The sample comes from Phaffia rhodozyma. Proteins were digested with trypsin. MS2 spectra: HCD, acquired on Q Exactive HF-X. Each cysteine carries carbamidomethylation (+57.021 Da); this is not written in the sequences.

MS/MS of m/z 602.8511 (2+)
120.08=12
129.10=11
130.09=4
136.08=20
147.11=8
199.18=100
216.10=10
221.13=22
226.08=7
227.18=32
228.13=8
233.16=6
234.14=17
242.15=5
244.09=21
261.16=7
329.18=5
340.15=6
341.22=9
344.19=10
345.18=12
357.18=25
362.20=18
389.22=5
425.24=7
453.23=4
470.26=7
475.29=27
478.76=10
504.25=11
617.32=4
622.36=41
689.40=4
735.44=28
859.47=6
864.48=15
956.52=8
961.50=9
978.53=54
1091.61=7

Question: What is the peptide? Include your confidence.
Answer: LLNELFLQSK [confident, 99%]

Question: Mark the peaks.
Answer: 120.08 = imm. F | 129.10 = y1-H2O | 130.09 = y1-NH3 | 147.11 = y1 | 199.18 = a2 | 216.10 = QS internal | 226.08 = NE-H2O internal | 227.18 = b2 | 228.13 = LN internal | 233.16 = LF-CO internal | 234.14 = y2 | 242.15 = LQ internal | 244.09 = NE internal | 261.16 = LF internal | 329.18 = LQS internal | 341.22 = b3 | 344.19 = y3-H2O | 345.18 = y3-NH3 | 357.18 = LNE internal | 362.20 = y3 | 389.22 = FLQ internal | 453.23 = b4-NH3 | 470.26 = b4 | 475.29 = y4 | 504.25 = NELF internal | 622.36 = y5 | 735.44 = y6 | 864.48 = y7 | 961.50 = y8-NH3 | 978.53 = y8 | 1091.61 = y9

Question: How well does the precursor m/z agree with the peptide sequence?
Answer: Theoretical m/z = 602.8504, thus error = +1.1 ppm.